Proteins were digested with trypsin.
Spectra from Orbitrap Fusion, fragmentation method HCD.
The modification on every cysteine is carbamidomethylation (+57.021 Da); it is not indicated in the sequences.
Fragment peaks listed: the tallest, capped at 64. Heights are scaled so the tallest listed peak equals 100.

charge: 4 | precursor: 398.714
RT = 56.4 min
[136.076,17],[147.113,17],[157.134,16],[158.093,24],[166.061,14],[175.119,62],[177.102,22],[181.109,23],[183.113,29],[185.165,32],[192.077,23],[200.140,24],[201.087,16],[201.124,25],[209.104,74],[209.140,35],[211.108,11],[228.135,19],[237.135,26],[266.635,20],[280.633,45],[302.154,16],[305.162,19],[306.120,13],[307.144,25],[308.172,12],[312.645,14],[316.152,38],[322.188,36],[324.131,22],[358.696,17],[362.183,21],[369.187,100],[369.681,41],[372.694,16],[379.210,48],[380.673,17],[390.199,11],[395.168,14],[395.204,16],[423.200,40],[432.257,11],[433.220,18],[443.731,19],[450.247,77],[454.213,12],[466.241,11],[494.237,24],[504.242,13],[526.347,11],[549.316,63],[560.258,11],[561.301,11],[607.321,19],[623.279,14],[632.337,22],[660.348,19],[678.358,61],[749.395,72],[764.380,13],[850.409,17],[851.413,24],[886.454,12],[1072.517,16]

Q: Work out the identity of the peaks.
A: y1 +R = 175.12; y2 +F = 322.19; y3 +G = 379.21; y4 +A = 450.25; y5 +V = 549.32; y6 +E = 678.36; y7 +A = 749.40; y8 +H = 886.45; y8++ = 443.73; y10 +GE = 1072.52; b12++ = 607.32; y1-NH3 = 158.09; y2-NH3 = 305.16; y3-NH3 = 362.18; y4-NH3 = 433.22; y6-H2O = 660.35; a2 = 185.17; int GEH-H2O = 306.12; int AHV = 308.17; int GEH = 324.13; int GEHA = 395.17; int HVGE = 423.20

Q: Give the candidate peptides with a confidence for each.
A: VLAHVGEHAEVAGFR [99%]
Likely interfering peptide: LNLSMAEERK (3+), giving y1 = 147.11; b2 = 228.14; y3 = 432.26; y4 = 561.30; y5 = 632.34; y7 = 850.41